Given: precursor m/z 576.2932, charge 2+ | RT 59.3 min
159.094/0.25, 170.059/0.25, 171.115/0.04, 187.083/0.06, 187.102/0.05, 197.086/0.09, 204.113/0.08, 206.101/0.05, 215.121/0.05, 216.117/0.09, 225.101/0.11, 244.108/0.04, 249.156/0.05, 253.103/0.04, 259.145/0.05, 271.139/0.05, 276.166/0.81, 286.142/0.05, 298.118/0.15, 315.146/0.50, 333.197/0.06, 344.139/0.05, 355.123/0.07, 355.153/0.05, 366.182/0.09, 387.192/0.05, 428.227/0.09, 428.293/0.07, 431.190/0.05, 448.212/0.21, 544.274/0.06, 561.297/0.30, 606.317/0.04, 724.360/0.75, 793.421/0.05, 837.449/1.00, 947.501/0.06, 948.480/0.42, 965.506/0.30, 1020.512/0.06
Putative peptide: WQLYIGDTR
Confidence in the match: near certain
Monoisotopic mass: 1150.5771 Da; Backbone bonds with an ion: 6 of 8; Observed mass: 1150.572 Da
Interpreted peaks: 159.094 [imm W]; 259.145 [y2-17]; 276.166 [y2]; 298.118 [b2-17]; 315.146 [b2]; 428.227 [b3]; 431.190 [y4-17]; 448.212 [y4]; 544.274 [y5-17]; 561.297 [y5]; 724.360 [y6]; 837.449 [y7]; 947.501 [y8-18]; 948.480 [y8-17]; 965.506 [y8]

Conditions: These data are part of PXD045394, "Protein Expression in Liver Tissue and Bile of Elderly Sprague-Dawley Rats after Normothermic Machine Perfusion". Material from Rattus norvegicus was analysed. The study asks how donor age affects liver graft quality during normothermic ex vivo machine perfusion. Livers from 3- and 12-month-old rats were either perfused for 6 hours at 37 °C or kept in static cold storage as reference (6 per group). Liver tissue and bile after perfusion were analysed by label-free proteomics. The sample: strain: Sprague-Dawley; material: liver tissue. The proteins had been digested by trypsin. Run on impact II.